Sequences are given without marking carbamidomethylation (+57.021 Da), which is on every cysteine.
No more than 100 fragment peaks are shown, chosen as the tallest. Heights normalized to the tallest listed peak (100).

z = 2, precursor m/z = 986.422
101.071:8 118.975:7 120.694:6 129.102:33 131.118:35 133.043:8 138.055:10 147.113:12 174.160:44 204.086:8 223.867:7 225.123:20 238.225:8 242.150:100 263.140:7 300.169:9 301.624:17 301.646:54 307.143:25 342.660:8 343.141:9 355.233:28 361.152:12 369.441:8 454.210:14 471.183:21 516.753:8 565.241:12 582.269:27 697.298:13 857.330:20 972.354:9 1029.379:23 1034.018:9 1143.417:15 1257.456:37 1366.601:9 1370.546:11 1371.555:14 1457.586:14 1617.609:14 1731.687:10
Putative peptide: LQLCSLNNGDCDQFCK, 99%
Modifications: only the fixed ones | Calculated monoisotopic mass: 1970.8285 Da | Explained intensity: 63% | Cleavages seen: 14 of 15 | Source protein: coagulation factor Xa (f10.L, Q6PAG2) | Taxon: Xenopus laevis | Precursor neutral mass: 1970.829 Da | Order not fixed by the main ion series: L1-Q2
Annotation: imm(Q) at 101.07, y1-18 at 129.10, imm(C(cam)) at 133.04, y1 at 147.11, b2-17 at 225.12, b2 at 242.15, y2 at 307.14, int(LCS-18) at 343.14, b3 at 355.23, int(LCS) at 361.15, y3 at 454.21, y4-17 at 565.24, y4 at 582.27, y5 at 697.30, y6 at 857.33, y7 at 972.35, y8 at 1029.38, y9 at 1143.42, y10 at 1257.46, y11 at 1370.55, y11 13C at 1371.56, y12 at 1457.59, y13 at 1617.61

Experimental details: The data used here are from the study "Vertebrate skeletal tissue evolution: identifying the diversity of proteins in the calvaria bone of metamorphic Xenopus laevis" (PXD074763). The sample was obtained from Xenopus laevis. Stage NF60 calvaria cleaned with collagenase/trypsin and dried, chondroitinase-treated, then extracted sequentially with 4 M guanidine (E1) and 0.5 M EDTA (E2). SP3 cleanup and trypsin digestion, reversed-phase nanoLC on UltiMate 3000 with Q Exactive HF-X, HCD. Proteolysis was carried out with trypsin. The spectra come from Q Exactive HF-X, and fragmentation was by HCD.